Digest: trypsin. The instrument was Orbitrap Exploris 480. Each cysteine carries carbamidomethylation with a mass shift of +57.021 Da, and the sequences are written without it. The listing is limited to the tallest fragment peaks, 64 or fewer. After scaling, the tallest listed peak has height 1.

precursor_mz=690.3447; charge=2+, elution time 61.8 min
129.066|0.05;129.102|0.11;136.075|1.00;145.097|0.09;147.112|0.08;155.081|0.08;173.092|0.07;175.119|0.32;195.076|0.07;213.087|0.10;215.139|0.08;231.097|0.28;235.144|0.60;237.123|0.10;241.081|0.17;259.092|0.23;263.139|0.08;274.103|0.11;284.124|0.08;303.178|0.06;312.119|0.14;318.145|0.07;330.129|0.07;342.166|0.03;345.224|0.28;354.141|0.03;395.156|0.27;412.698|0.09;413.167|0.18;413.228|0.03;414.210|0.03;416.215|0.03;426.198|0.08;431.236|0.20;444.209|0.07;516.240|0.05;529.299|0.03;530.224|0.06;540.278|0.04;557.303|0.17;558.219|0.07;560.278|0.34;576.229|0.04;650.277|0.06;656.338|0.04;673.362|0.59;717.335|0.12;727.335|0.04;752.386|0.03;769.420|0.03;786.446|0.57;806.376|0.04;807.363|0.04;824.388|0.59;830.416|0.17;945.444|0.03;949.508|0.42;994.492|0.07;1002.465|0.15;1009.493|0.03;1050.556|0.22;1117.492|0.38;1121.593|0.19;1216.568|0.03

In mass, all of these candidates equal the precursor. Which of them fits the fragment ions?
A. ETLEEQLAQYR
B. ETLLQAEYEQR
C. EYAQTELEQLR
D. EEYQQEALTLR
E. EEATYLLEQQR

E - EEATYLLEQQR. Match counts for b and y ions: 2 for A, 3 for B, 1 for C, 3 for D and 11 for E.

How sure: 99%
Peak assignments: {"imm Y": 136.075, "int AT-CO": 145.097, "int AT-H2O": 155.081, "int AT": 173.092, "y1": 175.119, "a2": 231.097, "b2-H2O": 241.081, "b2": 259.092, "y2": 303.178, "b3-H2O": 312.119, "b3": 330.129, "b4-H2O": 413.167, "y3-H2O": 413.228, "y3-NH3": 414.210, "y3": 431.236, "y4": 560.278, "b5-H2O": 576.229, "y5-NH3": 656.338, "y5": 673.362, "y6-NH3": 769.420, "y6": 786.446, "y7": 949.508, "y8": 1050.556, "y9": 1121.593}